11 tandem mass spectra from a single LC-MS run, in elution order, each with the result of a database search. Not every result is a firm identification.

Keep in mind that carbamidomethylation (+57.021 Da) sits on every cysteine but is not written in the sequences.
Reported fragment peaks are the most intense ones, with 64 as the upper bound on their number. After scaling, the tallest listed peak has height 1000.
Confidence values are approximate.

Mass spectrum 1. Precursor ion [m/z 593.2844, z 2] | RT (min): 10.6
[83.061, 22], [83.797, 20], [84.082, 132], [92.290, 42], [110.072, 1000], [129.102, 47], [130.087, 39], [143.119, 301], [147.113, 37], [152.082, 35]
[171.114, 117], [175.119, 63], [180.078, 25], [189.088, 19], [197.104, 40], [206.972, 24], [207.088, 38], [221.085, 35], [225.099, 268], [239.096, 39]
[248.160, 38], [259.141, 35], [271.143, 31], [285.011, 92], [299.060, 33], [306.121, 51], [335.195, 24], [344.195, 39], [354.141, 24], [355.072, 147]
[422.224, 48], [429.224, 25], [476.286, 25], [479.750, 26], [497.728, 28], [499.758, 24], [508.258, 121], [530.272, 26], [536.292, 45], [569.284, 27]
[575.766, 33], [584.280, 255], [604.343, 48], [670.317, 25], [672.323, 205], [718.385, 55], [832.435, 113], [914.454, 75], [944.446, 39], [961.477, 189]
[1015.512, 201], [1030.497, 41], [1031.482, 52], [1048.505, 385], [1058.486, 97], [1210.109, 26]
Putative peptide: HSENNGASITR, 99%
Fragment annotation: 110.072 imm H; 175.119 y1; 197.104 a2; 207.088 b2-H2O; 225.099 b2; 259.141 y2-NH3; 354.141 b3; 476.286 y4; 584.280 precursor-H2O++; 604.343 y6; 718.385 y7; 832.435 y8; 944.446 y9-NH3; 961.477 y9; 1030.497 y10-H2O; 1031.482 y10-NH3; 1048.505 y10

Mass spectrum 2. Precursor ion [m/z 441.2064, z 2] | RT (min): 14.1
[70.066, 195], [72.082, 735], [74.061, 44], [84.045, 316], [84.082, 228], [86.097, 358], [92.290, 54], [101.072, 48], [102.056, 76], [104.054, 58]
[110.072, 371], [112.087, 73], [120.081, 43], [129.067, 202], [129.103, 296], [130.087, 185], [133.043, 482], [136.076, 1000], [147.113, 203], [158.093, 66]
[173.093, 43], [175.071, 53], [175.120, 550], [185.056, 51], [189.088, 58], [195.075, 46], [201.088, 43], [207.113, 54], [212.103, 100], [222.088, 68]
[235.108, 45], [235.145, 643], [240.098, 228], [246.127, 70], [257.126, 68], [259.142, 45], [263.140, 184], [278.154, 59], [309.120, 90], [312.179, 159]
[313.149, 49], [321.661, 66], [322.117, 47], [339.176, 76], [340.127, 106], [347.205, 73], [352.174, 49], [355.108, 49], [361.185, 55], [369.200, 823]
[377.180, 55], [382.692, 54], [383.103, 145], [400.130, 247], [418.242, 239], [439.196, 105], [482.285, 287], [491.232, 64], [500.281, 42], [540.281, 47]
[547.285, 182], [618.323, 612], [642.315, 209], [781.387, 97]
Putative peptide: [-17.0265]-QQCLGHR, 99%
Fragment annotation: 84.045 a1; 86.097 imm L/I; 101.072 imm Q; 110.072 imm H; 112.087 imm R-NH3; 133.043 imm C(cam); 158.093 y1-NH3; 175.120 y1; 212.103 a2; 222.088 b2-H2O; 240.098 b2; 312.179 y2; 313.149 y5-NH3++; 321.661 y5++; 352.174 y3-NH3; 369.200 y3; 377.180 y6-NH3++; 383.103 b3-NH3; 400.130 b3; 482.285 y4; 642.315 y5

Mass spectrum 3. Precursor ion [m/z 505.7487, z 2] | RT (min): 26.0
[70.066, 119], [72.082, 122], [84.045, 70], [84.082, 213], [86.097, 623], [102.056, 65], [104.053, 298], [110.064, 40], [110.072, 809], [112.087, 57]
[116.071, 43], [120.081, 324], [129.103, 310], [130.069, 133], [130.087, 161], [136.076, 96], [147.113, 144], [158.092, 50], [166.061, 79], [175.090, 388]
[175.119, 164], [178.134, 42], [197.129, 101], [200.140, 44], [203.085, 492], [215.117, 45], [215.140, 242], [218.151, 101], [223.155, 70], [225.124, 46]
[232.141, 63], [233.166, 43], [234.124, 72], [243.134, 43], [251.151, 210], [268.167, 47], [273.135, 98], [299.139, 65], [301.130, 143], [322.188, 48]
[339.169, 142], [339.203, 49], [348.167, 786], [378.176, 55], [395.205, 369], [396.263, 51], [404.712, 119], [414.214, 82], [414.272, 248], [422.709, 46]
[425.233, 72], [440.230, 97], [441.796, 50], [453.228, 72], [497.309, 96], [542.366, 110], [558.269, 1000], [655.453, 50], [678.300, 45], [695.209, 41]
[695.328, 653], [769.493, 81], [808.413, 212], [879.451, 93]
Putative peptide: MALHYYGR, 99%
Fragment annotation: 86.097 imm L/I; 104.053 imm M; 110.072 imm H; 112.087 imm R-NH3; 136.076 imm Y; 158.092 y1-NH3; 175.090 a2; 175.119 y1; 203.085 b2; 215.117 y2-NH3; 223.155 int. LH-CO; 232.141 y2; 251.151 int. LH; 273.135 int. HY-CO; 301.130 int. HY; 322.188 int. ALH; 348.167 y5++; 378.176 y3-NH3; 395.205 y3; 404.712 y6++; 414.214 int. LHY; 425.233 a4; 440.230 y7++; 453.228 b4; 558.269 y4; 678.300 y5-NH3; 695.328 y5; 808.413 y6; 879.451 y7
Another precursor seems to contribute: ELNLKPVAK [z=2] - 147.113 y1; 218.151 y2; 243.134 b2; 414.272 y4; 542.366 y5; 655.453 y6; 769.493 y7

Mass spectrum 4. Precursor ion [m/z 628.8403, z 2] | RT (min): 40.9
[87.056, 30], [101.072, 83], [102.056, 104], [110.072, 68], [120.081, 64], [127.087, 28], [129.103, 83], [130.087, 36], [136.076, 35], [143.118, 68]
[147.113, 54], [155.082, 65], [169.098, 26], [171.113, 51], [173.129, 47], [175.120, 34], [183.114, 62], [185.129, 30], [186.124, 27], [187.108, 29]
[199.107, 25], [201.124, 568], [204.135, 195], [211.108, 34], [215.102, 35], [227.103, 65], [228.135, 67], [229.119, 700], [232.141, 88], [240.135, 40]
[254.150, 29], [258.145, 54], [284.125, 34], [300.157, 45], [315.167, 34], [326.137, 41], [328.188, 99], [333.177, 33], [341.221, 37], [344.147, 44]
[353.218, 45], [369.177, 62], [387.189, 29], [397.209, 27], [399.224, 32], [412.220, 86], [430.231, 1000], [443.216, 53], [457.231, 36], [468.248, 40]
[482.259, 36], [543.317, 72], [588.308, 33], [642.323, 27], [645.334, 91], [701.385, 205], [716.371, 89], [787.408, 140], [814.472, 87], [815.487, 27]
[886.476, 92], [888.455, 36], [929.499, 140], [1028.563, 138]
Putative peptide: VEVDLASIPEGK, 99%
Fragment annotation: 102.056 imm E; 129.103 y1-H2O; 130.087 y1-NH3; 147.113 y1; 185.129 int. LA; 186.124 y2-H2O; 187.108 y2-NH3; 199.107 int. PE-CO; 201.124 a2; 204.135 y2; 211.108 b2-H2O; 215.102 int. VD; 227.103 int. PE; 229.119 b2; 284.125 int. PEG; 300.157 int. DLA; 315.167 y3-H2O; 326.137 int. EVD-H2O; 328.188 b3; 333.177 y3; 344.147 int. EVD; 387.189 int. DLAS; 397.209 int. IPEG; 399.224 y8-NH3++; 412.220 y4-H2O; 430.231 y4; 443.216 b4; 457.231 int. EVDL; 543.317 y5; 701.385 y7; 814.472 y8; 929.499 y9; 1028.563 y10

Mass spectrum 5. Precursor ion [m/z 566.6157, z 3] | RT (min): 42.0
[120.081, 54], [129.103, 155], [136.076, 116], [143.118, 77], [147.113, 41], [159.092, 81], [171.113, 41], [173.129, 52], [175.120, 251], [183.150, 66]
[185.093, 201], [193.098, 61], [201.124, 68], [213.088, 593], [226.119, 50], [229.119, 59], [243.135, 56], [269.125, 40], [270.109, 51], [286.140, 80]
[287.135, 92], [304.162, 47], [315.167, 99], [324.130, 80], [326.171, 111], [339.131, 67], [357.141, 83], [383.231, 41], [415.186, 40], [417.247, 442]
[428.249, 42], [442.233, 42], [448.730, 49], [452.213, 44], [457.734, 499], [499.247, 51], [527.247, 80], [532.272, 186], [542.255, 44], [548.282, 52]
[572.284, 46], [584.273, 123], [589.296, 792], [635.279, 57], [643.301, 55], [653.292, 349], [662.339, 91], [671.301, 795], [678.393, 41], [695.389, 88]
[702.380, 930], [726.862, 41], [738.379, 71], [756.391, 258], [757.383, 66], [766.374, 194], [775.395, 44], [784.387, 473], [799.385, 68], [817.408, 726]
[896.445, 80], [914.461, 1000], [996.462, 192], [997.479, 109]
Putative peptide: KGEPDGSIPDLGDLER, 99%
Fragment annotation: 143.118 int. LG-CO; 171.113 int. LG; 173.129 int. SI-CO; 175.120 y1; 185.093 int. PD-CO; 201.124 int. SI; 213.088 int. PD; 229.119 int. DL; 243.135 int. LE; 270.109 int. PDG; 286.140 int. DLG; 287.135 y2-NH3; 304.162 y2; 315.167 b3; 326.171 int. IPD; 357.141 int. PDGS; 415.186 int. GDLE; 417.247 y3; 448.730 y8-H2O++; 457.734 y8++; 527.247 b5; 532.272 y4; 584.273 b6; 589.296 y5; 653.292 b7-H2O; 671.301 b7; 702.380 y6; 756.391 a8; 766.374 b8-H2O; 784.387 b8; 817.408 y7; 896.445 y8-H2O; 914.461 y8; 996.462 b10

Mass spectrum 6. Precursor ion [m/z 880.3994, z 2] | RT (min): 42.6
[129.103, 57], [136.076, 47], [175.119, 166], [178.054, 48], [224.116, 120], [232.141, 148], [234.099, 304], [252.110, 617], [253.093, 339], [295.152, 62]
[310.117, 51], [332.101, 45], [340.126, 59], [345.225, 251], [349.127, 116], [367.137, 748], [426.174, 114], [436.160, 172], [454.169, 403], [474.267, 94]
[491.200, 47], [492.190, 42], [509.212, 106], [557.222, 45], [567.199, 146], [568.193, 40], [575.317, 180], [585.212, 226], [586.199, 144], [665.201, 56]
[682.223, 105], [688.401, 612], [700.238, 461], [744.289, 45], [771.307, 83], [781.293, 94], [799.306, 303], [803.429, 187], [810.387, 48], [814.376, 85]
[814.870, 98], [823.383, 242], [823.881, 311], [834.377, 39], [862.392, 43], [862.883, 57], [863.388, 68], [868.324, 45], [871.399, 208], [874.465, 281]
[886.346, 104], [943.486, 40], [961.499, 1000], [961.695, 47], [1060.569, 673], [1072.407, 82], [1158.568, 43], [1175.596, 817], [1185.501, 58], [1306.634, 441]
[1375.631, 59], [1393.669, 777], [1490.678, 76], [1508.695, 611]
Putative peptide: GGHDSMDVSADLTELGR, 99%
Fragment annotation: 175.119 y1; 224.116 a3; 232.141 y2; 234.099 b3-H2O; 252.110 b3; 253.093 int. HD; 310.117 int. GHD; 340.126 int. HDS; 345.225 y3; 349.127 b4-H2O; 367.137 b4; 426.174 a5; 436.160 b5-H2O; 454.169 b5; 474.267 y4; 567.199 b6-H2O; 575.317 y5; 585.212 b6; 682.223 b7-H2O; 688.401 y6; 700.238 b7; 771.307 a8; 781.293 b8-H2O; 799.306 b8; 803.429 y7; 814.376 y15-H2O++; 814.870 y15-NH3++; 823.383 y15++; 823.881 y15++ isotope; 868.324 b9-H2O; 871.399 precursor-H2O++; 874.465 y8; 886.346 b9; 943.486 y9-H2O; 961.499 y9; 1060.569 y10; 1072.407 b11; 1158.568 y11-NH3; 1175.596 y11; 1306.634 y12; 1393.669 y13; 1490.678 y14-H2O; 1508.695 y14

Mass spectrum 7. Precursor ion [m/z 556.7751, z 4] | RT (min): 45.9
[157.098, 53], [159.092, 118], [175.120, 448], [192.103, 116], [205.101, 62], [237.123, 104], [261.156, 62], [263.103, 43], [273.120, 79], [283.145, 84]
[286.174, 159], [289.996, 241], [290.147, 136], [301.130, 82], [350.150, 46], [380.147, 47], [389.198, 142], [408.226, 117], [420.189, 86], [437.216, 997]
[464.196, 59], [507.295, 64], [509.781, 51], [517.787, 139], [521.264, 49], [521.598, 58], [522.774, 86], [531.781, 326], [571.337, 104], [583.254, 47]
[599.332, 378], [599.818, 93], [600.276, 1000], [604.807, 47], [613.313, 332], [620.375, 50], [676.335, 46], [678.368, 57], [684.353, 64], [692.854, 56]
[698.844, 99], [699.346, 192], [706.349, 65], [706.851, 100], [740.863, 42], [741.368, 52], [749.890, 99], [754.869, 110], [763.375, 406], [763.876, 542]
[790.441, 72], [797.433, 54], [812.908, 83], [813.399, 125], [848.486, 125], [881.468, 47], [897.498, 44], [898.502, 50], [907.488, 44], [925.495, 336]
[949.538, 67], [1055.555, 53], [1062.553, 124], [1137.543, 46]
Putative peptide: TMRPLPTQHYWNVYFDR, 99%
Fragment annotation: 159.092 imm W; 175.120 y1; 205.101 a2; 263.103 int. FD; 273.120 y2-NH3; 290.147 y2; 301.130 int. HY; 350.150 int. YW; 389.198 b3; 420.189 y3-NH3; 437.216 y3; 464.196 int. YWN; 522.774 b9-H2O++; 531.781 b9++; 571.337 a5; 583.254 y4-NH3; 599.332 b5; 600.276 y4; 613.313 b10++; 699.346 y5; 706.349 b11++; 706.851 b11++ isotope; 763.375 b12++; 763.876 b12++ isotope; 797.433 b7; 812.908 b13++; 813.399 y6; 897.498 a8; 898.502 a8 isotope; 907.488 b8-H2O; 925.495 b8; 1062.553 b9
Another precursor seems to contribute: YTDLIVFNK [z=2] - 261.156 y2; 380.147 b3; 408.226 y3; 507.295 y4; 620.375 y5; 848.486 y7; 949.538 y8

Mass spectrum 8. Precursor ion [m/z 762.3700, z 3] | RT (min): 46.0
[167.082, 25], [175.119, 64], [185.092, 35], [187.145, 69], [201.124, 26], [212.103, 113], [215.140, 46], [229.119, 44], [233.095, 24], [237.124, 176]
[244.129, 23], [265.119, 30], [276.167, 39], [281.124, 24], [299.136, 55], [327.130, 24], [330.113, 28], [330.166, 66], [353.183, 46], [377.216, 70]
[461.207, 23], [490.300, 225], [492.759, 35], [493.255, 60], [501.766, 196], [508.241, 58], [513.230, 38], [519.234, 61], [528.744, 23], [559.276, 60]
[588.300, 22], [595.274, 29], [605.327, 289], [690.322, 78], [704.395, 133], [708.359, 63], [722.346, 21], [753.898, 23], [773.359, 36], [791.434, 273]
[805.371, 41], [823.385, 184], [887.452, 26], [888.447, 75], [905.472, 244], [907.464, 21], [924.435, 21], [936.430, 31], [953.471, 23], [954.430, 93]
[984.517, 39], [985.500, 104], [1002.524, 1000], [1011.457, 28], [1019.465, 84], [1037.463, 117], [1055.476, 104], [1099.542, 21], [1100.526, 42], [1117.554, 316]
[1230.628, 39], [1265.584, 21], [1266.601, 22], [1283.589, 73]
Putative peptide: TYKDSLDMTIDPNSVDLTTR, 99%
Fragment annotation: 175.119 y1; 187.145 int. TI-CO; 201.124 int. SL; 212.103 int. PN; 215.140 int. TI; 229.119 int. LD; 233.095 int. MT; 237.124 a2; 244.129 int. KD; 265.119 b2; 276.167 y2; 281.124 int. PNS-H2O; 299.136 int. PNS; 327.130 int. DPN; 330.166 int. TID; 377.216 y3; 461.207 int. LDMT; 490.300 y4; 492.759 y9-H2O++; 493.255 y9-NH3++; 501.766 y9++; 508.241 b4; 513.230 int. PNSVD; 519.234 b9-H2O++; 559.276 y10++; 588.300 y5-NH3; 595.274 b5; 605.327 y5; 704.395 y6; 708.359 b6; 791.434 y7; 805.371 b7-H2O; 823.385 b7; 888.447 y8-NH3; 905.472 y8; 954.430 b8; 984.517 y9-H2O; 985.500 y9-NH3; 1002.524 y9; 1037.463 b9-H2O; 1055.476 b9; 1099.542 y10-H2O; 1100.526 y10-NH3; 1117.554 y10; 1230.628 y11; 1265.584 b11-H2O; 1283.589 b11

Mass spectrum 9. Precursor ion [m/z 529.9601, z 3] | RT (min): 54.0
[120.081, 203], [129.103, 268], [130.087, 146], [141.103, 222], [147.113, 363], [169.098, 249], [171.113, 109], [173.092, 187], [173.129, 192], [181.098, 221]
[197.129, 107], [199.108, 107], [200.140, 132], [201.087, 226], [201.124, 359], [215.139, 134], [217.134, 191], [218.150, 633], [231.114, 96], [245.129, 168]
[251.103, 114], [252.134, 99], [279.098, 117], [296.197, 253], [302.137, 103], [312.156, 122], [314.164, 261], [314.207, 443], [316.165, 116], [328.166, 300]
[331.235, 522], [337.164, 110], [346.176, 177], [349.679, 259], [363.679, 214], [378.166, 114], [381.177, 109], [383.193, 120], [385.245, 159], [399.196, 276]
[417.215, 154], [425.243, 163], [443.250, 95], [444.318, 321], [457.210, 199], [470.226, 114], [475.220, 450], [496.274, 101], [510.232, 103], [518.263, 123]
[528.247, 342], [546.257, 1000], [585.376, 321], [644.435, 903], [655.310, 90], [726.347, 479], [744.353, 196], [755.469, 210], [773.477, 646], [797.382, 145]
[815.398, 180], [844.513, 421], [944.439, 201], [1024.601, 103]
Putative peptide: APFTEPTAEISLLAK, 90%; PAFTEPTAEISLLAK, 10%
The order of two neighbouring residues is in doubt.
Fragment annotation (first sequence): 120.081 imm F; 129.103 y1-H2O; 130.087 y1-NH3; 141.103 a2; 147.113 y1; 169.098 b2; 171.113 int. PT-CO; 173.092 int. TA; 181.098 int. PT-H2O; 199.108 int. PT; 200.140 y2-H2O; 201.087 int. AE; 201.124 y2-NH3; 217.134 int. PF-CO; 218.150 y2; 245.129 int. PF; 302.137 int. TAE; 314.207 y3-NH3; 316.165 b3; 328.166 int. PFT-H2O; 331.235 y3; 346.176 int. PFT; 378.166 int. FTE; 385.245 int. SLLA; 417.215 b4; 443.250 int. EISL; 444.318 y4; 475.220 int. PFTE; 518.263 a5; 528.247 b5-H2O; 546.257 b5; 644.435 y6; 726.347 b7-H2O; 744.353 b7; 755.469 y7-H2O; 773.477 y7; 797.382 b8-H2O; 815.398 b8; 844.513 y8; 944.439 b9; 1024.601 y10-H2O

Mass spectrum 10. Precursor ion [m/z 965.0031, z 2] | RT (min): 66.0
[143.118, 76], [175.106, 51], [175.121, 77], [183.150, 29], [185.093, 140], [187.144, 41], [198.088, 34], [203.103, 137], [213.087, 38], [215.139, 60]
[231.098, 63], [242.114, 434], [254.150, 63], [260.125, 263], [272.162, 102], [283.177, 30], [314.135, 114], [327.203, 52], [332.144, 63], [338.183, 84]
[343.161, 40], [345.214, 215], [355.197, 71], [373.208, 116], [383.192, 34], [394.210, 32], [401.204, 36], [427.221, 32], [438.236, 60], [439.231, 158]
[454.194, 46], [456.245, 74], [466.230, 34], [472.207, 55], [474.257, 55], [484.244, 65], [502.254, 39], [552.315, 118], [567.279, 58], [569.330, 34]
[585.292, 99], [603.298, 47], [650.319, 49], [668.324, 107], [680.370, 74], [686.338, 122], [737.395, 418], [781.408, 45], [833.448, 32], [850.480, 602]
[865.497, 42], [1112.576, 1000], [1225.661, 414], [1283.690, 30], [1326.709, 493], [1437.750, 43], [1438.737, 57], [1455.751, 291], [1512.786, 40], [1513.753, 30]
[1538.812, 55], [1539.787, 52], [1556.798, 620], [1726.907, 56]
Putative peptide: TTGITETIFDLGQLTYR, 99%
Fragment annotation: 175.106 a2; 175.121 y1; 185.093 b2-H2O; 187.144 int. IT-CO; 203.103 b2; 213.087 int. TE-H2O; 215.139 int. IT; 231.098 int. TE; 242.114 b3-H2O; 254.150 int. TGI-H2O; 260.125 b3; 272.162 int. TGI; 314.135 int. TET-H2O; 332.144 int. TET; 338.183 y2; 345.214 a4; 355.197 b4-H2O; 373.208 b4; 401.204 int. GITE; 439.231 y3; 456.245 b5-H2O; 474.257 b5; 552.315 y4; 585.292 b6-H2O; 603.298 b6; 680.370 y5; 686.338 b7-H2O; 737.395 y6; 833.448 y7-NH3; 850.480 y7; 1112.576 y9; 1225.661 y10; 1326.709 y11; 1437.750 y12-H2O; 1438.737 y12-NH3; 1455.751 y12; 1556.798 y13; 1726.907 y15

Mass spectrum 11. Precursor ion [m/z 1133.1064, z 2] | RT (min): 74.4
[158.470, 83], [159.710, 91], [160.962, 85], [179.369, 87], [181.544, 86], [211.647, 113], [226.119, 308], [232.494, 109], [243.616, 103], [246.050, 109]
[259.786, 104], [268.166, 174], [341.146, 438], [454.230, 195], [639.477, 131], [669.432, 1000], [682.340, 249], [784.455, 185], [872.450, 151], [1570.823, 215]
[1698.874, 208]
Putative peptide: AGIPQDLLDSMGGIIDPGILAAK, 60%
Fragment annotation: 268.166 int. GIP; 341.146 int. PQD; 454.230 int. IPQD; 669.432 y7; 682.340 int. PQDLLD; 784.455 y8; 1570.823 y16

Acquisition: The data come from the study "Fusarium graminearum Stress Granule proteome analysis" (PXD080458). Source species: Fusarium graminearum. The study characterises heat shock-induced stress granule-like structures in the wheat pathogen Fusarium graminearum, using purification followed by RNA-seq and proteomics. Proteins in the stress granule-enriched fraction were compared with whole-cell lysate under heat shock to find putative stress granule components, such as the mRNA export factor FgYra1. Sample details: extract: stress granule-enriched fraction. The digestion used trypsin. Analysis was carried out on Q Exactive.